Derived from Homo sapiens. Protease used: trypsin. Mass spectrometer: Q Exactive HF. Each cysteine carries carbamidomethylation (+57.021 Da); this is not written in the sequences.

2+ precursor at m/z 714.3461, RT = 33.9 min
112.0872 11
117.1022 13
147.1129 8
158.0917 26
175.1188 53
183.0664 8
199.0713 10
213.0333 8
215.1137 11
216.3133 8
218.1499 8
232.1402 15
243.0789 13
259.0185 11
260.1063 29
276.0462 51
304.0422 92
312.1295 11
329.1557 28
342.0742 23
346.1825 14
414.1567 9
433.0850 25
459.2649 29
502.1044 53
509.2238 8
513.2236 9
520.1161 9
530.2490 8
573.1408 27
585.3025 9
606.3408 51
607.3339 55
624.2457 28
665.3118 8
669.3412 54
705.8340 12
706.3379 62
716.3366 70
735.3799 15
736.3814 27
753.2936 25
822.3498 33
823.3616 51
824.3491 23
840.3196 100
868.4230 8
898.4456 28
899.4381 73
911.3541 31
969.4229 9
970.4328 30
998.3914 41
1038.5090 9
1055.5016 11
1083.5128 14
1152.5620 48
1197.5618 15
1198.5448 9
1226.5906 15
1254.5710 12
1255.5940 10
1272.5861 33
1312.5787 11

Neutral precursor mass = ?
Neutral mass = 2 × (m/z − 1.00728) = 1426.678 Da.

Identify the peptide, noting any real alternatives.
VCNRYEFLNGR (firm)

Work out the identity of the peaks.
175.12: y1, 232.14: y2, 346.18: y3, 459.26: y4, 606.34: y5, 735.38: y6, 898.45: y7, 260.11: b2, 530.25: b4, 822.35: b6, 969.42: b7, 158.09: y1-NH3, 215.11: y2-NH3, 329.16: y3-NH3, 513.22: b4-NH3, 705.83: precursor-NH3^2, 112.09: immonium R-NH3